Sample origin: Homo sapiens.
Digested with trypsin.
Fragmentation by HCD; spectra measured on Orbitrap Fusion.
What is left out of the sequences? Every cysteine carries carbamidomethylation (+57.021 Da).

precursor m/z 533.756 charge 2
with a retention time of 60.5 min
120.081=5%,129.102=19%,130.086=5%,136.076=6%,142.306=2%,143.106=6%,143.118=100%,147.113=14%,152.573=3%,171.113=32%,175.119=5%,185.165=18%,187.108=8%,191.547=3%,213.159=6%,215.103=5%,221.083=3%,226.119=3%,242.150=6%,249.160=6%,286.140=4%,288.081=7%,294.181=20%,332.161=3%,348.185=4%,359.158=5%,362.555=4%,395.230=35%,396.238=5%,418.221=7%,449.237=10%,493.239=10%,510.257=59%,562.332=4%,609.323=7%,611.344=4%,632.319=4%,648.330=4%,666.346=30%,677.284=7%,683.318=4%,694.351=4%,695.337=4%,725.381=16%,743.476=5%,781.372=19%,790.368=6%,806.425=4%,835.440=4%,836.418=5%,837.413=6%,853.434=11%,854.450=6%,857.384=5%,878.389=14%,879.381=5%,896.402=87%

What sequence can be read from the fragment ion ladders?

For the precursor at m/z 533.756 in charge state 2+, the neutral mass is 1065.497 Da.

y ladder (C-terminus first), start = water + proton (19.018):
y1 147.113: +128.095 = K
y2 294.181: +147.068 = F
y3 395.230: +101.049 = T
y4 510.257: +115.027 = a gap consistent with D
y5 609.323: +99.066 = V
y6 666.346: +57.023 = G
y7 781.372: +115.026 = D
y8 896.402: +115.030 = D
From the final y ion to the whole peptide (MH+): 170.10 = tentatively A + V, or G + L/I, order unknown

b series, read from the N-terminus, beginning at a proton (1.007):
b2 171.113: +170.106 = tentatively A + V, or G + L/I, order unknown
b3 286.140: +115.027 = D

Partial sequence: [gap 170.106]DDGV[gap 115.027]TFK.

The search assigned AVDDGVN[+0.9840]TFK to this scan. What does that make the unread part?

AV weighs 170.106, for the gap of 170.106.
N[+0.9840] weighs 115.027, for the gap of 115.027.
The peptide's calculated mass is 1065.498 Da.

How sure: confident
Fragment matches:
120.081  F immonium
129.102  y1-H2O
130.086  y1-NH3
143.118  a2
147.113  y1
171.113  b2
187.108  internal VD-CO
215.103  internal VD
286.140  b3
288.081  internal DDG
294.181  y2
395.230  y3
510.257  y4
609.323  y5
648.330  y6-H2O
666.346  y6
781.372  y7
878.389  y8-H2O
879.381  y8-NH3
896.402  y8